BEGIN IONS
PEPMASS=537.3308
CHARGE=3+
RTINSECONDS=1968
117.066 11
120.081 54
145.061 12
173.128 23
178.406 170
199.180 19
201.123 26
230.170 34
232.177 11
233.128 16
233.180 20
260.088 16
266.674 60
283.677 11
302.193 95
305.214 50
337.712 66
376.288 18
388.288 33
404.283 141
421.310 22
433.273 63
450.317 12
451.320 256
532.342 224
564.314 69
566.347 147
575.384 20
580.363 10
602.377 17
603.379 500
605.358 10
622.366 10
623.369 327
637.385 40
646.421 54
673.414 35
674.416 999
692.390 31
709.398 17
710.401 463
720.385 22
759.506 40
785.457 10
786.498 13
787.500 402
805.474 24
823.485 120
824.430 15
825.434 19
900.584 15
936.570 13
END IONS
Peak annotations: 451.320 -> y1 +K(tmtpro), 566.347 -> y2 +D, 283.677 -> y2^2+, 623.369 -> y3 +G, 710.401 -> y4 +S, 823.485 -> y5 +L, 936.570 -> y6 +I, 404.283 -> b1 +(tmtpro)-V, 532.342 -> b2 +Q, 603.379 -> b3 +A, 674.416 -> b4 +A, 787.500 -> b5 +I, 900.584 -> b6 +L, 605.358 -> y3-H2O, 692.390 -> y4-H2O, 805.474 -> y5-H2O, 376.288 -> a1, 575.384 -> a3, 646.421 -> a4, 759.506 -> a5, 117.066 -> internal-SG-CO, 145.061 -> internal-SG, 173.128 -> internal-LS-CO, 201.123 -> internal-LS, 260.088 -> internal-SGD, 305.214 -> tag ion
Ranked matches:
* (tmtpro)-VQAAILSGDK(tmtpro) 99%
Modifications: a TMTpro tag on the N-terminus and a TMTpro tag on K10 | Molecular formula: C59[13C]14H126N14[15N]4O21 | Precursor error: +0.6 ppm | Share of listed intensity explained: 81% | Backbone bonds with an ion: 9 of 9 | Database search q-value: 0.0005 | From protein: Heat shock cognate 71 kDa protein (HSPA8, P11142) | Position in protein: 375-384 | Organism: Homo sapiens | Peptide ends: one end was not made by the enzyme | Residues the ladder does not order: none

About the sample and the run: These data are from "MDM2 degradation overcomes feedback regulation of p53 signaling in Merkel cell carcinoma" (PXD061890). Sampled organism(s): Homo sapiens. Protease for the digest: trypsin. Mass spectrometer: Orbitrap Fusion Lumos. Fragmentation method: HCD.